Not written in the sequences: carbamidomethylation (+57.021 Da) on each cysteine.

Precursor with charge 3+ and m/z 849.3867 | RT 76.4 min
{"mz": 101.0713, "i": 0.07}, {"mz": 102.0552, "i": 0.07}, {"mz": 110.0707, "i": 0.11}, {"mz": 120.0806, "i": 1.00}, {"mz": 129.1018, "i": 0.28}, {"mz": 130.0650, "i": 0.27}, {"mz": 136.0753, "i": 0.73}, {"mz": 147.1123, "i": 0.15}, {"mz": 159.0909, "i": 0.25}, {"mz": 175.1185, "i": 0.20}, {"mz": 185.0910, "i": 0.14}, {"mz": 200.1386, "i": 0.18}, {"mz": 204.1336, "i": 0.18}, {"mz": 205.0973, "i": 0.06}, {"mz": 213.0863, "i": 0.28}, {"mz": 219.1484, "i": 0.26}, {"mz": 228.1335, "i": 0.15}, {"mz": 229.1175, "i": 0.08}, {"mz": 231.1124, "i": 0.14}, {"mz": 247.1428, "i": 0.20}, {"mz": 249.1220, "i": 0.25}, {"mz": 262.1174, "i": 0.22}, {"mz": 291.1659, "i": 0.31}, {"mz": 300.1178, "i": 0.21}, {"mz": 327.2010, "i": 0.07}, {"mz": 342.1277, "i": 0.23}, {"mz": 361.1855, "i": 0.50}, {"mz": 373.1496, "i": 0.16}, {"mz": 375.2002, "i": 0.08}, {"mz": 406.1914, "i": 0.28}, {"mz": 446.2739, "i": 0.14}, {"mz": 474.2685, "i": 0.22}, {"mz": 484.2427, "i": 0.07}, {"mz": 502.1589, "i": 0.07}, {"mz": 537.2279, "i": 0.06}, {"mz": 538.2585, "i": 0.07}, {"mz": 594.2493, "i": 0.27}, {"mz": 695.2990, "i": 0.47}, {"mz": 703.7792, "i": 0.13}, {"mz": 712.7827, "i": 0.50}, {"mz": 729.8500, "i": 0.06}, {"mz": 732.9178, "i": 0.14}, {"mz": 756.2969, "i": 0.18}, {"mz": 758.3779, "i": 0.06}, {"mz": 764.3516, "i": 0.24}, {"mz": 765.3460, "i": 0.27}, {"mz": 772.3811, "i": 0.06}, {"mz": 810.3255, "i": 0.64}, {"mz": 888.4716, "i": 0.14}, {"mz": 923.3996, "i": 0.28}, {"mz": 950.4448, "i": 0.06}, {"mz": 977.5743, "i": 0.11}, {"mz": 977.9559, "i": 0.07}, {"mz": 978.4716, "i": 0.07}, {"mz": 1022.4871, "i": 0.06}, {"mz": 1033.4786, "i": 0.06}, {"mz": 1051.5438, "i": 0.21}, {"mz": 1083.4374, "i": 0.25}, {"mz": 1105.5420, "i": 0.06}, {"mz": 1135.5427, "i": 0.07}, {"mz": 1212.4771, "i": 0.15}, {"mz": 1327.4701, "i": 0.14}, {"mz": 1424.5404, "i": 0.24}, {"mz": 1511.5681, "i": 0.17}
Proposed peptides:
1) VFNIVSDLFSPDECLDTGMDSGK, probability 99%
PTMs: only the fixed ones | Calculated mass: 2545.1353 Da | Precursor mass error: +1.2 ppm | Matched intensity: 69% | Protein's organism: Homo sapiens | Observed mass: 2545.138 Da
Assignments: {"y1": 147.1123, "y2": 204.1336, "y3": 291.1659, "y4": 406.1914, "y5": 537.2279, "y6": 594.2493, "y7": 695.2990, "y8": 810.3255, "y9": 923.3996, "y10": 1083.4374, "y11": 1212.4771, "y13": 1424.5404, "y13(2+)": 712.7827, "y14": 1511.5681, "y14(2+)": 756.2969, "b2": 247.1428, "b3": 361.1855, "b4": 474.2685, "b8": 888.4716, "y1-18": 129.1018, "y13-18(2+)": 703.7792, "b7-17": 758.3779, "b10-17": 1105.5420, "a2": 219.1484, "a4": 446.2739, "int(SP)": 185.0910, "int(NI-28)": 200.1386, "int(PD)": 213.0863, "int(NI)": 228.1335, "int(DL)": 229.1175, "int(FN)": 262.1174, "int(SPD)": 300.1178, "int(NIV)": 327.2010, "int(PDE)": 342.1277, "int(FNI)": 375.2002, "int(PDEC)": 502.1589, "imm E": 102.0552, "imm F": 120.0806}

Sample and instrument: Material from Homo sapiens was analysed. Recorded for this sample: material: ejaculated spermatozoa. Enzymatic digestion was performed using trypsin. The technique used to fragment the peptides was HCD.